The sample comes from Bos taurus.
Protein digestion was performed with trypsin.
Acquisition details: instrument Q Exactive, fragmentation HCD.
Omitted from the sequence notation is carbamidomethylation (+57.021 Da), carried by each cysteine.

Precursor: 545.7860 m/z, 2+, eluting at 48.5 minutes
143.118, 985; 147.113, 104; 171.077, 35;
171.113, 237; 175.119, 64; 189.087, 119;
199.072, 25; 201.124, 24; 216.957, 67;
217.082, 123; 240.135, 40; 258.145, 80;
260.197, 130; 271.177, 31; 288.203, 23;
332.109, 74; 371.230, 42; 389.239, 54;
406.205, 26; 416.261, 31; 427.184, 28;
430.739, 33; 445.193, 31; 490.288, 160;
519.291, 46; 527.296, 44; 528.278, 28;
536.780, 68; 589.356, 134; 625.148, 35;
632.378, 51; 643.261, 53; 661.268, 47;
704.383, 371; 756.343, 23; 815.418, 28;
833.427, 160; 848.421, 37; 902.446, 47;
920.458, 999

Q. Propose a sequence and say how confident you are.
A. GISEDVTELK
Confidence in the match: 99%

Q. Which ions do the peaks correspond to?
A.
* 143.118 = a2
* 147.113 = y1
* 171.113 = b2
* 189.087 = int SE-CO
* 199.072 = int SE-H2O
* 201.124 = int IS
* 217.082 = int SE
* 240.135 = b3-H2O
* 258.145 = b3
* 260.197 = y2
* 332.109 = int SED
* 371.230 = y3-H2O
* 389.239 = y3
* 445.193 = int ISED
* 490.288 = y4
* 536.780 = precursor-H2O^2
* 589.356 = y5
* 704.383 = y6
* 815.418 = y7-H2O
* 833.427 = y7
* 902.446 = y8-H2O
* 920.458 = y8

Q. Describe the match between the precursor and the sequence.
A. Compared with the calculated m/z (545.7850), the error amounts to +1.9 ppm.

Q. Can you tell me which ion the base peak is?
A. mz=920.458; ion=y8; description=the last 8 residues (SEDVTELK), charge 1+